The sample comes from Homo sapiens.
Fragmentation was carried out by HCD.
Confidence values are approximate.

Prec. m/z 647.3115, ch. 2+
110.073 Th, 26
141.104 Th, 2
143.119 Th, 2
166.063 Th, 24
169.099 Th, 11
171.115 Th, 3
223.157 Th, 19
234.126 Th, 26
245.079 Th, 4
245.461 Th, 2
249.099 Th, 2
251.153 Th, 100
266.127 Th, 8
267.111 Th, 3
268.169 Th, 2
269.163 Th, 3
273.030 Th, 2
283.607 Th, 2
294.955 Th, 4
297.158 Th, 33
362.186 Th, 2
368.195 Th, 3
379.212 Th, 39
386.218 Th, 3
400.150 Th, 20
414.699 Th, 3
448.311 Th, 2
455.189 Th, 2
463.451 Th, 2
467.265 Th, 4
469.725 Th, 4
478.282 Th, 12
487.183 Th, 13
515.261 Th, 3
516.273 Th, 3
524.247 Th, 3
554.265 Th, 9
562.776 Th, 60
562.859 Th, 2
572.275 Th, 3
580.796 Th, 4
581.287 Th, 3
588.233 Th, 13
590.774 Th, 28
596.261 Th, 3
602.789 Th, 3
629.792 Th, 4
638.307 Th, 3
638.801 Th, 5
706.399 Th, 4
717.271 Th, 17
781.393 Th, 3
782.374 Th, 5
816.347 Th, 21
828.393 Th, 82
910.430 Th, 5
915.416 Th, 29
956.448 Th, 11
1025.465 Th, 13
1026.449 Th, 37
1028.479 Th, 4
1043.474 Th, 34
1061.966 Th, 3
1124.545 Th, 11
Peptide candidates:
  LHQVVETSHED 99%
Modifications: none; Formula: C54H84N16O21; Theoretical neutral mass: 1292.5997 Da; Taxon: Homo sapiens; Residues whose order the peaks leave open: none
Fragment ions:
b2: 251.153
b3: 379.212
y9-17: 1026.449
y9: 1043.474
y8: 915.416
y10(2+): 590.774
Imm-H: 110.073
y7: 816.347
y3: 400.150
a2: 223.157
y6: 717.271
y9-18: 1025.465
y4: 487.183
y5: 588.233
b4: 478.282
internal HQ: 266.127
precursor-17(2+): 638.801
b10(2+): 580.796
b6: 706.399
y2-18: 245.079
internal HE: 267.111
precursor-18(2+): 638.307
b10-17(2+): 572.275
b9(2+): 516.273
b3-17: 362.186
internal HE-18: 249.099